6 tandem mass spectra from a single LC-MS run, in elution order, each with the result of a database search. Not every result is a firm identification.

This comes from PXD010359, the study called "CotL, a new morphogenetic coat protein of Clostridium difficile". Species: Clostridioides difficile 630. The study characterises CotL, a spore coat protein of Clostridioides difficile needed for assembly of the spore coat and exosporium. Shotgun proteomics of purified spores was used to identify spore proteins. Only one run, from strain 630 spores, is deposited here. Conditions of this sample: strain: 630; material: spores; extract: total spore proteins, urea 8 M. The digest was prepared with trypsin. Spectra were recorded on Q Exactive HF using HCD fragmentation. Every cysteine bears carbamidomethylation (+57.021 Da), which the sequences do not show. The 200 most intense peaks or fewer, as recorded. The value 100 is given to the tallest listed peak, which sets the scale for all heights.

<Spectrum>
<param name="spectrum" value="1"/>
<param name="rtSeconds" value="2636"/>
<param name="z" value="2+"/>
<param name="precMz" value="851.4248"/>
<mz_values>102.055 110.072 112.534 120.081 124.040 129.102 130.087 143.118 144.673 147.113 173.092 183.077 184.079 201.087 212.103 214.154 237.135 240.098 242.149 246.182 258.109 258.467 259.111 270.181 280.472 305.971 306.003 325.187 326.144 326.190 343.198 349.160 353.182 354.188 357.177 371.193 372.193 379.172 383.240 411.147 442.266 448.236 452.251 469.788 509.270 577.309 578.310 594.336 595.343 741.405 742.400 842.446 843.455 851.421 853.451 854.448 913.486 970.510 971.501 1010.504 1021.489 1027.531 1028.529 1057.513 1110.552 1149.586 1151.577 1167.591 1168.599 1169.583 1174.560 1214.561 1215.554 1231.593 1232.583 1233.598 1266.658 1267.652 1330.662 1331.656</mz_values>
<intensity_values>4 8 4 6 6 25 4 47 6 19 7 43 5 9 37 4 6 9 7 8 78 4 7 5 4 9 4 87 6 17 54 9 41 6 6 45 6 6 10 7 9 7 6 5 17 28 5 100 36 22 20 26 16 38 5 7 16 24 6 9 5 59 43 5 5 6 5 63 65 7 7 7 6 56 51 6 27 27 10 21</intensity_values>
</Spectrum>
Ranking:
- EAGIVGM[Oxidation]GGATFPNHVK isolated at M+1 - 99%
Labelled peaks:
* 102.055 = a1
* 110.072 = imm(H)
* 120.081 = imm(F)
* 129.102 = y1-H2O
* 130.087 = y1-NH3
* 147.113 = y1
* 173.092 = a2
* 183.077 = b2-H2O
* 184.079 = b2-H2O isotope
* 201.087 = b2
* 212.103 = internal PN
* 237.135 = internal HV
* 240.098 = b3-H2O
* 242.149 = internal AGI
* 246.182 = y2
* 258.109 = b3
* 259.111 = b3 isotope
* 270.181 = internal GIV
* 343.198 = a4
* 349.160 = internal PNH
* 353.182 = b4-H2O
* 354.188 = b4-H2O isotope
* 371.193 = b4
* 372.193 = b4 isotope
* 383.240 = y3
* 452.251 = b5-H2O
* 509.270 = b6-H2O
* 577.309 = y5-NH3
* 578.310 = y5-NH3 isotope
* 594.336 = y5
* 595.343 = y5 isotope
* 741.405 = y6
* 842.446 = y7
* 843.455 = y7 isotope
* 913.486 = y8
* 970.510 = y9
* 1010.504 = y10-NH3
* 1027.531 = y10
* 1028.529 = y10 isotope
* 1167.591 = y12-CH4SO
* 1168.599 = y12-CH4SO isotope
* 1174.560 = y11
* 1214.561 = y12-NH3
* 1231.593 = y12
* 1266.658 = y13-CH4SO
* 1267.652 = y13-CH4SO isotope
* 1330.662 = y13
* 1331.656 = y13 isotope

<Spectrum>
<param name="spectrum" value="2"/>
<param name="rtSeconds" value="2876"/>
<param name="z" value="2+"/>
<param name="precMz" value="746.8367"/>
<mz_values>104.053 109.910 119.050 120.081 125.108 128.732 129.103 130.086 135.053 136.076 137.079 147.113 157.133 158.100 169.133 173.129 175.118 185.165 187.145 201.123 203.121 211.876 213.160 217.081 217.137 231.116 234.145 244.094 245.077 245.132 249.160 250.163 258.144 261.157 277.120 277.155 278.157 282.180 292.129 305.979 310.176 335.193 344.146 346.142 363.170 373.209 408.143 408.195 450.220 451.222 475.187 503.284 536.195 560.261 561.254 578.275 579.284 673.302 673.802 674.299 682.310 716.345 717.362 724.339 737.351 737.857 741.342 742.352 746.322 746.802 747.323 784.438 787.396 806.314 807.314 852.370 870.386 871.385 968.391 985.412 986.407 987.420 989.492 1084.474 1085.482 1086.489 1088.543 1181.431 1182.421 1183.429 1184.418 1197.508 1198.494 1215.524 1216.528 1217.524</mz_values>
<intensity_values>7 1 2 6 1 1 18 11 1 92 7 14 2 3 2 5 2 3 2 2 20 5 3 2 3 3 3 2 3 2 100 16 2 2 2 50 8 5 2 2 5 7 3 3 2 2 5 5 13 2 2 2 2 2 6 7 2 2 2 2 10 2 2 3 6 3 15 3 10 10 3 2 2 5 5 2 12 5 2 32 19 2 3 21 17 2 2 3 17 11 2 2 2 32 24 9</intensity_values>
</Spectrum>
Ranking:
- YIMVDEYQDTSK isolated at M+1 - 99%
Labelled peaks:
* 104.053 = imm(M)
* 129.103 = y1-H2O
* 130.086 = y1-NH3
* 136.076 = imm(Y)
* 137.079 = imm(Y) isotope
* 147.113 = y1
* 203.121 = internal MV-CO
* 217.081 = internal DT
* 217.137 = internal IM-CO
* 231.116 = internal MV
* 234.145 = y2
* 244.094 = internal QD
* 245.077 = internal DE
* 245.132 = internal IM
* 249.160 = a2
* 250.163 = a2 isotope
* 277.155 = b2
* 278.157 = b2 isotope
* 292.129 = internal YQ
* 335.193 = y3
* 344.146 = internal VDE
* 346.142 = internal MVD
* 408.143 = internal DEY
* 408.195 = b3
* 450.220 = y4
* 451.222 = y4 isotope
* 475.187 = internal MVDE
* 561.254 = y5-NH3
* 578.275 = y5
* 579.284 = y5 isotope
* 741.342 = y6
* 742.352 = y6 isotope
* 852.370 = y7-H2O
* 870.386 = y7
* 871.385 = y7 isotope
* 968.391 = y8-NH3
* 985.412 = y8
* 1084.474 = y9
* 1085.482 = y9 isotope
* 1086.489 = y9 2nd isotope
* 1197.508 = y10-H2O
* 1198.494 = y10-NH3
* 1215.524 = y10
* 1216.528 = y10 isotope
* 1217.524 = y10 2nd isotope

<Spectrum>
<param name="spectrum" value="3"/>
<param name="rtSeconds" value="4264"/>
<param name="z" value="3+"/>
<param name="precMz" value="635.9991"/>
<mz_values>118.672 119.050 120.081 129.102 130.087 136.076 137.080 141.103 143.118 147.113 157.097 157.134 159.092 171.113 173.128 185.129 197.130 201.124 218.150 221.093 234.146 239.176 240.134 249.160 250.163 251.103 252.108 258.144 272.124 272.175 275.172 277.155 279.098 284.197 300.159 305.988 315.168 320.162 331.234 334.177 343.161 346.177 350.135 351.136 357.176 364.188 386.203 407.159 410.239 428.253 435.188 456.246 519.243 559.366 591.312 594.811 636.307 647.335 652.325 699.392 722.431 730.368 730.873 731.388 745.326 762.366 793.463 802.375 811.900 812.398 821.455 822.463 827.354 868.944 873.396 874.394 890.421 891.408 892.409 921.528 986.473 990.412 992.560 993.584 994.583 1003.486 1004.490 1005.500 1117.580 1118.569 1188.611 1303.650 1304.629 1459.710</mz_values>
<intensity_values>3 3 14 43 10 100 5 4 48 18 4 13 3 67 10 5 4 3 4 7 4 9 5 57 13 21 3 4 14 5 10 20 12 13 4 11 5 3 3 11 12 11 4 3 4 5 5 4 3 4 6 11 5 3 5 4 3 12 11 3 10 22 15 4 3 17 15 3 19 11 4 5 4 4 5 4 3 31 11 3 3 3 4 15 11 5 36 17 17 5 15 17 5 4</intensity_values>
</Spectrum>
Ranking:
- VALYGVDALIEDKN[Deamidated]EQK - 99%
Precursor error: +1.2 ppm
Labelled peaks:
* 129.102 = y1-H2O
* 130.087 = y1-NH3
* 136.076 = imm(Y)
* 137.080 = imm(Y) isotope
* 143.118 = a2
* 147.113 = y1
* 157.097 = internal GV
* 157.134 = internal AL-CO
* 171.113 = b2
* 185.129 = internal AL
* 221.093 = internal YG
* 249.160 = internal LY-CO
* 250.163 = internal LY-CO isotope
* 258.144 = y2-NH3
* 272.124 = internal GVD
* 275.172 = y2
* 277.155 = internal LY
* 284.197 = b3
* 315.168 = y5-H2O^2+
* 320.162 = internal YGV
* 334.177 = internal LYG
* 343.161 = internal GVDA
* 386.203 = y3-H2O
* 435.188 = internal YGVD
* 519.243 = y4
* 594.811 = y10^2+
* 647.335 = y5
* 652.325 = y11^2+
* 730.368 = y13^2+
* 730.873 = y13^2+ isotope
* 762.366 = y6
* 811.900 = y14^2+
* 812.398 = y14^2+ isotope
* 873.396 = y7-H2O
* 874.394 = y7-H2O isotope
* 891.408 = y7
* 892.409 = y7 isotope
* 986.473 = y8-H2O
* 1004.490 = y8
* 1005.500 = y8 isotope
* 1117.580 = y9
* 1188.611 = y10
* 1303.650 = y11

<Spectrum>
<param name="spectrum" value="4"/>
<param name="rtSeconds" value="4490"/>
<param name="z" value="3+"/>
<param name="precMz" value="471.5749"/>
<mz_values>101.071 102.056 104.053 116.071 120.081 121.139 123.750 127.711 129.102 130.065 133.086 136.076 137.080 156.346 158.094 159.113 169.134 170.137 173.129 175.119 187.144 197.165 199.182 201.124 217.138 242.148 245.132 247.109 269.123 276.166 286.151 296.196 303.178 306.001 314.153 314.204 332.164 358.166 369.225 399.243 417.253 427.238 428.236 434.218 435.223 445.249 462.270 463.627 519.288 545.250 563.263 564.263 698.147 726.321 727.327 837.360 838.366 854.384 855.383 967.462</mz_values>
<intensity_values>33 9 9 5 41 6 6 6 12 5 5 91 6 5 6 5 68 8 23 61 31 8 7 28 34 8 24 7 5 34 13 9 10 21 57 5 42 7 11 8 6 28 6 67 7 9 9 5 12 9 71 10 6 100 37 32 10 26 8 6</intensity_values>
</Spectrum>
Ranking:
- LMSLIQYEMQR isolated at M+1 - 99%
Labelled peaks:
* 101.071 = imm(Q)
* 102.056 = imm(E)
* 104.053 = imm(M)
* 136.076 = imm(Y)
* 137.080 = imm(Y) isotope
* 158.094 = y1-NH3
* 173.129 = internal SL-CO
* 175.119 = y1
* 201.124 = internal SL
* 217.138 = a2
* 242.148 = internal IQ
* 245.132 = b2
* 286.151 = y2-NH3
* 303.178 = y2
* 314.153 = b3-H2O
* 332.164 = b3
* 417.253 = a4
* 427.238 = b4-H2O
* 434.218 = y3
* 435.223 = y3 isotope
* 445.249 = b4
* 545.250 = y4-H2O
* 563.263 = y4
* 564.263 = y4 isotope
* 726.321 = y5
* 727.327 = y5 isotope
* 837.360 = y6-NH3
* 838.366 = y6-NH3 isotope
* 854.384 = y6
* 855.383 = y6 isotope
* 967.462 = y7

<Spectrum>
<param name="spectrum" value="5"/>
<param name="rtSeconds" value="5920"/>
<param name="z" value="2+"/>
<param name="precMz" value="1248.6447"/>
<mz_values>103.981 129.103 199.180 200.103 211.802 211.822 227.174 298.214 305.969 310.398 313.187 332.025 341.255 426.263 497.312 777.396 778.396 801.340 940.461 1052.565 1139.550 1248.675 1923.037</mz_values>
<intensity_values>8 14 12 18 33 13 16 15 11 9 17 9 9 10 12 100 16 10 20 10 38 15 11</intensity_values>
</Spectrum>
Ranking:
- LLAQALGAN[Deamidated]YDLIAQYPAWEFK - 75%
- LLAQALGANYDLIAQYPAWEFK isolated at M+1 - 10%
Labelled peaks under the best match:
* 129.103 = y1-H2O
* 199.180 = a2
* 200.103 = internal AQ
* 227.174 = b2
* 298.214 = b3
* 313.187 = internal LAQ
* 426.263 = b4
* 497.312 = b5
* 777.396 = y6
* 778.396 = y6 isotope
* 940.461 = y7
* 1139.550 = y9

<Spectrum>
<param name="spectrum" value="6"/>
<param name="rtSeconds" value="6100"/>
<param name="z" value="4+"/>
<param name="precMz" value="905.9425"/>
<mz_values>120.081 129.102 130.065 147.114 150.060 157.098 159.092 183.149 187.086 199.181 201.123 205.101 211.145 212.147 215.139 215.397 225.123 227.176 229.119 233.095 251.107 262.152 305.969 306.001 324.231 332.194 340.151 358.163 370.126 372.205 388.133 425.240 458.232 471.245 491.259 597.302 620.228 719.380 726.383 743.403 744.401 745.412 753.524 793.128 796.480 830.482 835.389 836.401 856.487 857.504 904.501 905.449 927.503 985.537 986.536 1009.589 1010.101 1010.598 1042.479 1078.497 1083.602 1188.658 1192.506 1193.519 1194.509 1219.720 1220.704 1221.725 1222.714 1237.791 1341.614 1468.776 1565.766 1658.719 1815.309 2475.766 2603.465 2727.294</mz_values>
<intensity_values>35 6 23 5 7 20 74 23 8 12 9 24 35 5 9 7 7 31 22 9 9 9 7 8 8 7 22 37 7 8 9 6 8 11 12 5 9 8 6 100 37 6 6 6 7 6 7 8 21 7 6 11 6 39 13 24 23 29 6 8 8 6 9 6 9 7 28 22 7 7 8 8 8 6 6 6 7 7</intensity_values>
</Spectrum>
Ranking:
- TMEEEFPEGLVFTHPEGGLFTWVELPSNLNAK isolated at M+2 - 60%
Labelled peaks:
* 120.081 = imm(F)
* 129.102 = y1-H2O
* 147.114 = y1
* 159.092 = imm(W)
* 201.123 = y2-NH3
* 205.101 = a2
* 233.095 = b2
* 332.194 = y3
* 370.126 = internal EEE-H2O
* 372.205 = y7^2+
* 388.133 = internal EEE
* 597.302 = internal PSNLNA
* 620.228 = b5
* 726.383 = y7-NH3
* 743.403 = y7
* 744.401 = y7 isotope
* 856.487 = y8
* 985.537 = y9
* 986.536 = y9 isotope